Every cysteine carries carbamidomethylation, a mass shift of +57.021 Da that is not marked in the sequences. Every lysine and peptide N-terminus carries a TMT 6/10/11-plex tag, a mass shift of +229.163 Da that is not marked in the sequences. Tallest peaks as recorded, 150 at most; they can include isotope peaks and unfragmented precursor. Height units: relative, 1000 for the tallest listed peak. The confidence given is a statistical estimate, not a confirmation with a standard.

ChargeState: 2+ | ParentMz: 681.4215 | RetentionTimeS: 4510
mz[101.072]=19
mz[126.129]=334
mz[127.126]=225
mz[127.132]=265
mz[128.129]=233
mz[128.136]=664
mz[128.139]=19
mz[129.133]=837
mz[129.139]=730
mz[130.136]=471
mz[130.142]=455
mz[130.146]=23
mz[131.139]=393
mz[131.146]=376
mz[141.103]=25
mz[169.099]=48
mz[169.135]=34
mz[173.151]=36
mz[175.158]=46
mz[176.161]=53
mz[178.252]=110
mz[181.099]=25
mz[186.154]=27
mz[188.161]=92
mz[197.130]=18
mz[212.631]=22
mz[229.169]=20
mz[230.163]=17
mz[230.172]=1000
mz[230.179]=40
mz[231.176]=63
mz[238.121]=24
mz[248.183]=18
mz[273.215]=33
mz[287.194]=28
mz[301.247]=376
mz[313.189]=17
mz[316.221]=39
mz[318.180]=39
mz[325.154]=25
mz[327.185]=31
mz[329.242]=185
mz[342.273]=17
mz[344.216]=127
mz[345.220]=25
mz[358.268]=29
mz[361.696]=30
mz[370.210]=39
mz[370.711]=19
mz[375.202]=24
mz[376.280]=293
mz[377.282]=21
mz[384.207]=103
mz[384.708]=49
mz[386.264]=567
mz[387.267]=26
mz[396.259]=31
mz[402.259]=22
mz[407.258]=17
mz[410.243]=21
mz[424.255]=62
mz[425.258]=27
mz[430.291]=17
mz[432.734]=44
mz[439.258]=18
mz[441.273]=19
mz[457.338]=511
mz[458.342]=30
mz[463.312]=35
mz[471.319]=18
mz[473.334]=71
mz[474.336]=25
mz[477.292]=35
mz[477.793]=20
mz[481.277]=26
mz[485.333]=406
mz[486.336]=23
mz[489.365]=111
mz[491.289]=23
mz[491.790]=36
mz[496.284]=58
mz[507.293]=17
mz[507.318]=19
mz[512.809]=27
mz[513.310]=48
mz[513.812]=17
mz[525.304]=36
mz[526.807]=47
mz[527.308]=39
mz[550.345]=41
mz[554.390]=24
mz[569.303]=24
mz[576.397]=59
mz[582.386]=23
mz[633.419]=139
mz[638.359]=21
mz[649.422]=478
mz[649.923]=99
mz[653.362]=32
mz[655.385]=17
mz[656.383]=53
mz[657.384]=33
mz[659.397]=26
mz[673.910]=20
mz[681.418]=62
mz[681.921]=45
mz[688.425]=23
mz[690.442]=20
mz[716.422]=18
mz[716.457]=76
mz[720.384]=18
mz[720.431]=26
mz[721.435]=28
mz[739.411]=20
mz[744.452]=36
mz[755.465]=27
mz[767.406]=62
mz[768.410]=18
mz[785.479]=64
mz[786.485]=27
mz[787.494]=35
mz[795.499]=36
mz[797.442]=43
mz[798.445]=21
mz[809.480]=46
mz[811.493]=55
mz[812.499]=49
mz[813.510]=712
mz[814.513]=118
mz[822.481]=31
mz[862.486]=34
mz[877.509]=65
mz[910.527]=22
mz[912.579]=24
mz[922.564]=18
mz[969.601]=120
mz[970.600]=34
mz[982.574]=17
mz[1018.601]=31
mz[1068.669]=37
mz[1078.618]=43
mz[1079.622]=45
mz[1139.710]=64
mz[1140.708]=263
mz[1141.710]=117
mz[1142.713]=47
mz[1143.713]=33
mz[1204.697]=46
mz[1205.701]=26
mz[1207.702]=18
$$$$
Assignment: VGVPM[+15.9949]GSLK (very strong)
Mods: oxidation on M5
Monoisotopic mass: 1360.8154 Da
Error: +9.6 ppm
Backbone bonds with an ion: 8 of 8
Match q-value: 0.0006
Peptide ends: one end was not made by the enzyme
Assigned peaks: 126.13 (reporter ion) | 127.13 (reporter ion) | 127.13 (reporter ion) | 128.13 (reporter ion) | 128.14 (reporter ion) | 128.14 (reporter ion) | 129.13 (reporter ion) | 129.14 (reporter ion) | 130.14 (reporter ion) | 130.14 (reporter ion) | 130.15 (reporter ion) | 131.14 (reporter ion) | 131.15 (reporter ion) | 230.17 (whole tag) | 231.18 (whole tag iso1) | 301.25 (a1) | 329.24 (b1) | 358.27 (a2) | 376.28 (y1) | 377.28 (y1 iso1) | 386.26 (b2) | 387.27 (b2 iso1) | 407.26 (y6-64(2+)) | 439.26 (y6(2+)) | 457.34 (a3) | 458.34 (a3 iso1) | 485.33 (b3) | 486.34 (b3 iso1) | 489.37 (y2) | 554.39 (a4) | 576.40 (y3) | 582.39 (b4) | 633.42 (y4) | 649.42 (precursor-64(2+)) | 649.92 (precursor-64(2+) iso1) | 681.42 (precursor(2+)) | 681.92 (precursor(2+) iso1) | 716.46 (y5-64) | 809.48 (b7-64) | 813.51 (y6-64) | 814.51 (y6-64 iso1) | 877.51 (y6) | 912.58 (y7-64) | 922.56 (b8-64) | 969.60 (y8-64) | 970.60 (y8-64 iso1)

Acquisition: Sampled organism(s): Desulfitobacterium hafniense DCB-2. Sample conditions: strain: DCB-2; material: cells; extract: OFF-Gel peptide fraction; fraction: 12. Proteolysis was carried out with trypsin. Fragment spectra were generated by HCD and measured on Orbitrap Fusion Lumos.